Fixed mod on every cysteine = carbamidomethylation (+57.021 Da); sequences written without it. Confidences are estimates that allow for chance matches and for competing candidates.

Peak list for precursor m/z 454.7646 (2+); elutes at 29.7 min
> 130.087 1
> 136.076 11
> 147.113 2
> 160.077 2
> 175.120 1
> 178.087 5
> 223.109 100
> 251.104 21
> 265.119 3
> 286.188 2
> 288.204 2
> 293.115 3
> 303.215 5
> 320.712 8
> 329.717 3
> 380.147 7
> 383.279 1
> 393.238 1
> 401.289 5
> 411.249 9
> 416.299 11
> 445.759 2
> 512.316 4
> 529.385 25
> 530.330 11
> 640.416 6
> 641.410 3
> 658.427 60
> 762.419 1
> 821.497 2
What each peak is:
147.113 → y1 +K
303.215 → y2 +R
416.299 → y3 +I
529.385 → y4 +L
658.427 → y5 +E
329.717 → y5++
821.497 → y6 +Y
411.249 → y6++
251.104 → b2 +SY
380.147 → b3 +E
762.419 → b6 +LIR
130.087 → y1-NH3
286.188 → y2-NH3
640.416 → y5-H2O
320.712 → y5-H2O++
223.109 → a2
445.759 → parent-H2O++
265.119 → internal YE-CO
293.115 → internal YE
383.279 → internal LIR
136.076 → Y immonium
Best match: SYELIRK (99%)
Chemical formula: C41H69N11O12; Calculated monoisotopic mass: 907.5127 Da; Share of listed intensity explained: 89%; Source protein: Inositol-tetrakisphosphate 1-kinase (ITPK1, Q13572); Protein positions: 109-115; Protein's organism: Homo sapiens; Neutral mass: 907.515 Da; Order taken from the database: none

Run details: Sample origin: Homo sapiens. Proteins were subjected to digestion with trypsin. For these spectra the fragmentation method was HCD.